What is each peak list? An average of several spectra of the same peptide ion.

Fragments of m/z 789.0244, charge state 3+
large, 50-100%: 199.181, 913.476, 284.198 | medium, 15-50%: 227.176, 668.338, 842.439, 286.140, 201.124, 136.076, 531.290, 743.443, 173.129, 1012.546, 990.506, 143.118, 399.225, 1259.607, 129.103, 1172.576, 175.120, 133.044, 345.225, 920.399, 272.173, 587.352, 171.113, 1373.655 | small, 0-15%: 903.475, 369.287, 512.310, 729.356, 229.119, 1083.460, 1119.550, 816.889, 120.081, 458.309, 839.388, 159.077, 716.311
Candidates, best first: {"GEADAMICGTVGDYHEHFSVVK": 0.60}
Explained peaks: y3++ +VVK (173.129) | y15++ (839.388) | y1-H2O (129.103) | a2 (159.077) | Imm-F (120.081) | Imm-Y (136.076)

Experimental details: The sample analysed here came from Escherichia coli. Frag. method: HCD.